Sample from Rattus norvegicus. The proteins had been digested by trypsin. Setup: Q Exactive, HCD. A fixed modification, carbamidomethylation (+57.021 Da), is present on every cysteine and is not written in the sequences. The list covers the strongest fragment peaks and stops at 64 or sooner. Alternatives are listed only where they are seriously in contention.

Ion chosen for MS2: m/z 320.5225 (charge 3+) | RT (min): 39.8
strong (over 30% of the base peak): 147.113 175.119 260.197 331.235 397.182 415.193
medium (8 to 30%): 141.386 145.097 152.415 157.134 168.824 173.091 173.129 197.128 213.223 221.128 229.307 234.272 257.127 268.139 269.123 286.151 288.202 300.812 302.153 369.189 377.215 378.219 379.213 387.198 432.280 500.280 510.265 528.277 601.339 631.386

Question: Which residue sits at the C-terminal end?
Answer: That is lysine (K).

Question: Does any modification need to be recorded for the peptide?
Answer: None.

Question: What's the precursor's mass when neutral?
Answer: 958.546 Da, i.e. (m/z − 1.00728) × 3.

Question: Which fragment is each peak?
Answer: 145.097 TA-CO internal; 147.113 y1; 173.091 TA internal; 260.197 y2; 268.139 b2-H2O; 269.123 b2-NH3; 286.151 b2; 331.235 y3; 387.198 a3; 397.182 b3-H2O; 415.193 b3; 432.280 y4; 500.280 a4; 510.265 b4-H2O; 528.277 b4

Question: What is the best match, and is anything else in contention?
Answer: ERELTALK (prob. 99%)

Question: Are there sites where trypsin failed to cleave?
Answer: 1, namely after R2.

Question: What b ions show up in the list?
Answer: b2, b3 and b4.